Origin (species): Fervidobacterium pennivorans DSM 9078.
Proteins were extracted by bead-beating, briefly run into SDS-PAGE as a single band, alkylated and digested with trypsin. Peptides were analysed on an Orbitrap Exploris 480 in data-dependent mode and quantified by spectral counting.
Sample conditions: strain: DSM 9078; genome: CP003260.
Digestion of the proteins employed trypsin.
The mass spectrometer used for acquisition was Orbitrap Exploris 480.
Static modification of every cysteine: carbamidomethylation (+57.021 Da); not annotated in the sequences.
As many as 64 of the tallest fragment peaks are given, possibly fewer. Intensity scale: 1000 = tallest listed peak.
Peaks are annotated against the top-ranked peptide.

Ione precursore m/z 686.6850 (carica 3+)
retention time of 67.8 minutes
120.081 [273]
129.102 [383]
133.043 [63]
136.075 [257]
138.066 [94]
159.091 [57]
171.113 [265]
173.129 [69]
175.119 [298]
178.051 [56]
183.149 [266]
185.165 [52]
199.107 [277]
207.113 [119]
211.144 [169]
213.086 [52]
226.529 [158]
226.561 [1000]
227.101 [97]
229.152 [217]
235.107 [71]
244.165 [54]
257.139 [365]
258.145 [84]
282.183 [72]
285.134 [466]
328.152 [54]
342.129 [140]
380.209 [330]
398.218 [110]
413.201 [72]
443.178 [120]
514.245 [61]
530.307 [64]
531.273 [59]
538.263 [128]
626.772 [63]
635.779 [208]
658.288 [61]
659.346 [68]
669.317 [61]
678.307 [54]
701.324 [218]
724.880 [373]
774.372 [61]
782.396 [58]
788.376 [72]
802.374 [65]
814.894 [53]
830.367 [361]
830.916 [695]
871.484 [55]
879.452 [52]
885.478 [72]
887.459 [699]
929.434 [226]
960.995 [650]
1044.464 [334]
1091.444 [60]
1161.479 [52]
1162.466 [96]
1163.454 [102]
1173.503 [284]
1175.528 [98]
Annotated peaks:
175.12 → y1+
530.31 → y4+
659.35 → y5+
724.88 → y11++
782.40 → y12++
830.92 → y13++
887.46 → y14++
961.00 → y15++
285.13 → b2+
398.22 → b3+
380.21 → b3-H2O+
257.14 → a2+
183.15 → internal LP-CO
211.14 → internal LP
213.09 → internal PD
120.08 → immonium F
136.08 → immonium Y
Best candidate: HFLPDYEREIVEQVQR, 0.99
Modifications: none | Chemical formula: C92H140N26O28 | Monoisotopic mass: 2057.0330 Da | Mass error: +0.1 ppm | Taxon: Fervidobacterium pennivorans